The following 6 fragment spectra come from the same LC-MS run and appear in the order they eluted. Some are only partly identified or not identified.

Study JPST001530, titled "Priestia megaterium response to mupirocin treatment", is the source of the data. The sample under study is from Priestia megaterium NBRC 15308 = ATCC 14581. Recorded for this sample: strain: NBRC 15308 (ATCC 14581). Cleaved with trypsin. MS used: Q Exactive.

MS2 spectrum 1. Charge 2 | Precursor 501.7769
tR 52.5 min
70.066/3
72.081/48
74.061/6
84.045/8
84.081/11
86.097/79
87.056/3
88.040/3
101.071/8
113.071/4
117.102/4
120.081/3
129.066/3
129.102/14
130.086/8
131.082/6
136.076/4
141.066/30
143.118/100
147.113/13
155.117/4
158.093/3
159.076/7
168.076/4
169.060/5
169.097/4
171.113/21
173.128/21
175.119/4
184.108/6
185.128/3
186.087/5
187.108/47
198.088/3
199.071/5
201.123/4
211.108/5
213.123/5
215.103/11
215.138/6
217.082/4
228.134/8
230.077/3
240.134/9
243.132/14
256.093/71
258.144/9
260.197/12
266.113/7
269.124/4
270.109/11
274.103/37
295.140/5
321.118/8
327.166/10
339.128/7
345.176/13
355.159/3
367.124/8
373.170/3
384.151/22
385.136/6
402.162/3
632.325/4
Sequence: GLSLEDLQK - outside chance, 35% or something else - favoured, 65%
Measured neutral mass: 1001.539 Da
Peak assignments: a(2) 143.118, Imm-L/I 86.097, b(2) 171.113, y(1)-H2O 129.102, y(1) 147.113, Imm-K-NH3 84.081, b(3) 258.144, b(3)-H2O 240.134, y(1)-NH3 130.086, Imm-Q 101.071, Imm-E-H2O 84.045, y(5) 632.325, Imm-D 88.040

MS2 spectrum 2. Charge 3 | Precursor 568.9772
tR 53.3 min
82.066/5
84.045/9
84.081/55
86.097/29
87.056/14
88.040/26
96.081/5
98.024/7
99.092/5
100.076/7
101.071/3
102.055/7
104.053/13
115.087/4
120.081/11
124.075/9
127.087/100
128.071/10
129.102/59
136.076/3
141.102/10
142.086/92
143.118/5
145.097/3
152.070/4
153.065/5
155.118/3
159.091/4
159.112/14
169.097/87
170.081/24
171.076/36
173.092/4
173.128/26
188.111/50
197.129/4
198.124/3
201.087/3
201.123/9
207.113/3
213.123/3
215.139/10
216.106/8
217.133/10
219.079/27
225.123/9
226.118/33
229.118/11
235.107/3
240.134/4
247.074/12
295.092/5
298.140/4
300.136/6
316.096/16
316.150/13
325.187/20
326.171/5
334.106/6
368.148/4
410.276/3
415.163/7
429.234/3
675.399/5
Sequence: KIAEETNPFTLNVTK - uncertain, 50% or something else - uncertain, 50%
Measured neutral mass: 1703.910 Da
Peak assignments: y(1)-H2O 129.102, Imm-K-NH3 84.081, Imm-L/I 86.097, Imm-N 87.056, Imm-F 120.081, Imm-E-H2O 84.045, Imm-E 102.055, y(6) 675.399, b(4)-NH3(2+) 213.123

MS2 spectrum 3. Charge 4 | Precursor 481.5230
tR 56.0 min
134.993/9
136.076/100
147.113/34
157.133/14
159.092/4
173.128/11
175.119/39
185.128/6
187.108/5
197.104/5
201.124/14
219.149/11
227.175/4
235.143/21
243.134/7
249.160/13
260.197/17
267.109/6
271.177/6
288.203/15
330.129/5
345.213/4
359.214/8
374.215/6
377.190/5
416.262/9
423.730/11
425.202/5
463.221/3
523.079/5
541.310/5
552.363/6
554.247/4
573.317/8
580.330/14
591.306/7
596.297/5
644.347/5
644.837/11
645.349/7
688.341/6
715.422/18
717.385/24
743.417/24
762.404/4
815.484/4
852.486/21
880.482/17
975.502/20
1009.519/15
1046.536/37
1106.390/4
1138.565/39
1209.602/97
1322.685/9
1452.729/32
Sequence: no peptide assigned
Measured neutral mass: 1922.063 Da

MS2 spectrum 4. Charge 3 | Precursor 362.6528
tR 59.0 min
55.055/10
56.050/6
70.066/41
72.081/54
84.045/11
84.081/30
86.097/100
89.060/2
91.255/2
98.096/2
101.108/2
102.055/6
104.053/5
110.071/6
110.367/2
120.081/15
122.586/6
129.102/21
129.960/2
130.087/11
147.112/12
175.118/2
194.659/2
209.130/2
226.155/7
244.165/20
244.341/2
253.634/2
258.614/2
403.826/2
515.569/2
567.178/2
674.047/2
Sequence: no peptide assigned
Measured neutral mass: 1084.937 Da

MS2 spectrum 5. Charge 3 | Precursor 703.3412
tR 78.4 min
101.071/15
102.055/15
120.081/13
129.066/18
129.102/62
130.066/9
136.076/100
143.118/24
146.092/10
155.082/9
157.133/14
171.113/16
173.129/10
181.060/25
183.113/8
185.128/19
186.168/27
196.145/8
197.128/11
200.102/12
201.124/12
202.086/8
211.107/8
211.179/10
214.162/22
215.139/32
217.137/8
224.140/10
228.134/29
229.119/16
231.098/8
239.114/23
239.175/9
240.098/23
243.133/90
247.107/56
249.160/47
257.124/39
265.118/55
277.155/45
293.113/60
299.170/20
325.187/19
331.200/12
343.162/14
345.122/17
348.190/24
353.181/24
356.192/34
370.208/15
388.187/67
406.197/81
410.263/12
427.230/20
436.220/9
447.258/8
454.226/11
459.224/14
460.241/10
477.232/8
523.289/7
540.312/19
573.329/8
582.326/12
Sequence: unidentified
Measured neutral mass: 2107.002 Da

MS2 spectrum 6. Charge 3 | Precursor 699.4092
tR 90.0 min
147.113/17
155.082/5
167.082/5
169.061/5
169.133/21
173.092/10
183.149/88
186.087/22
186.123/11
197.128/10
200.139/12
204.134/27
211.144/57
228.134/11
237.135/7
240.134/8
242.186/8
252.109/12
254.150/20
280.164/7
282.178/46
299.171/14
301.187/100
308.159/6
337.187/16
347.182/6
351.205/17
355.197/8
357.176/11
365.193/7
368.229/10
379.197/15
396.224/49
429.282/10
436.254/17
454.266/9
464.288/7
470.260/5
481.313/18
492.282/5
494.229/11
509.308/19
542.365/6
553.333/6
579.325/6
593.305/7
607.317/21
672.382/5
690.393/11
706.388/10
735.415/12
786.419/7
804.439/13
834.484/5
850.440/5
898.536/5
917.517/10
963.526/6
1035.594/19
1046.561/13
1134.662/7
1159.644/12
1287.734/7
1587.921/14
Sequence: no confident match
Measured neutral mass: 2095.206 Da